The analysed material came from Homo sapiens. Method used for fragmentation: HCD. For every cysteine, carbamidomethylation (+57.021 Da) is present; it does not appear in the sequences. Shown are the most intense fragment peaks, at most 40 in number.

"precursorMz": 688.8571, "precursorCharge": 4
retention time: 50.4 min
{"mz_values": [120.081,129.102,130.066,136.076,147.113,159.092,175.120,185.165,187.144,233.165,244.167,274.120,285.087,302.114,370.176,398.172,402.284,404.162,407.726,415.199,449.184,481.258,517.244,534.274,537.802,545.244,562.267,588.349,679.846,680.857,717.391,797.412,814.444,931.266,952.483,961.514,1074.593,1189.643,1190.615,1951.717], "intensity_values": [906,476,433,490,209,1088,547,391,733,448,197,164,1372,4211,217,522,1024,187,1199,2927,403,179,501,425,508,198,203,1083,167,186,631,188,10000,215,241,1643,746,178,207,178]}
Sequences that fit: {"SFIINEKM(ox)NGKVWDLFPEADKVR": "very likely"}
Formula: C125H194N32O36S
Mass error: -2.2 ppm
Bonds covered: 7 of 22
Measured neutral mass: 2751.399 Da
Order not fixed by the main ion series: S1-D14, A19-D20, K21-V22
Labelled peaks:
y1 +R	175.120
y3 +KV	402.284
y5 +AD	588.349
y6 +E	717.391
y7 +P	814.444
y7^2	407.726
y8 +F	961.514
y8^2	481.258
y9 +L	1074.593
y9^2	537.802
y7-NH3	797.412
y11-NH3^2	679.846
y16-NH3^2	952.483
b12-NH3^2	680.857
internal-WD-CO	274.120
internal-WD	302.114
internal-WDL	415.199
internal-WDLF	562.267
immonium F	120.081
immonium W	159.092